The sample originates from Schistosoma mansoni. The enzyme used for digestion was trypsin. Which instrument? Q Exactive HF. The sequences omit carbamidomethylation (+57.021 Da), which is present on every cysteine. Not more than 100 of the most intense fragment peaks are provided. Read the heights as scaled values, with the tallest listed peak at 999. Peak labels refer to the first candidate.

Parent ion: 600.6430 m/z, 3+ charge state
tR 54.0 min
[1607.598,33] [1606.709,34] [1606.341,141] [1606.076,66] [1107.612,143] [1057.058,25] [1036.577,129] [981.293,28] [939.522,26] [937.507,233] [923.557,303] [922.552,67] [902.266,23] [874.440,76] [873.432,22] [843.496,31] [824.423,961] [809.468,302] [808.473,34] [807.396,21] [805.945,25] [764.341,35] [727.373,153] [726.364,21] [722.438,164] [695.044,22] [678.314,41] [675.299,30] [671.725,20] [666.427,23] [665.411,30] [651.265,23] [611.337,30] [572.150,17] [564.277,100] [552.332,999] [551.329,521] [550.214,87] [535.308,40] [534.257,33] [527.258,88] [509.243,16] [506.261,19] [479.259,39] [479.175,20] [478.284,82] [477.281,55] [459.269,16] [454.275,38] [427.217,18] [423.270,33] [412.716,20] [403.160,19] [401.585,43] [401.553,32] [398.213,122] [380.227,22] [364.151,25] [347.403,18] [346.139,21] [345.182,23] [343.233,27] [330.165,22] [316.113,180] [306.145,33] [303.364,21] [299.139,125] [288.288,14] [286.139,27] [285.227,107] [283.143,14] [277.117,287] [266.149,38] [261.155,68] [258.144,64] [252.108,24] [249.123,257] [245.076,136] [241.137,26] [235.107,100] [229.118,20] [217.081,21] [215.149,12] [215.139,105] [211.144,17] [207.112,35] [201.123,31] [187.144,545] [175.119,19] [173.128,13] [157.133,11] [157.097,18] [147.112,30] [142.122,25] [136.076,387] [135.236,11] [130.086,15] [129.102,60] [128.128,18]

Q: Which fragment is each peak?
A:
147.112  y1
261.155  y2
398.213  y3
527.258  y4
727.373  y6
824.423  y7
412.716  y7^2
937.507  y8
1036.577  y9
1107.612  y10
215.139  b2
330.165  b3
764.341  b7
129.102  y1-18
130.086  y1-17
509.243  y4-18
807.396  y7-17
675.299  b6-18
187.144  a2
306.145  AYA internal
316.113  DEA internal
346.139  EAY-18 internal
364.151  EAY internal
427.217  PSIE internal
479.175  DEAY internal
564.277  PSIEH internal
678.314  PSIEHN internal
136.076  immonium Y

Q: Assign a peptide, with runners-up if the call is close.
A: TLDEAYAVLPSIEHNK, probability 99%

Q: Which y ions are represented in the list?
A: y1, y2, y3, y4, y6, y7, y8, y9 and y10.

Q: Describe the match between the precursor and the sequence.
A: m/z (calc) = 600.6440; error = -1.6 ppm.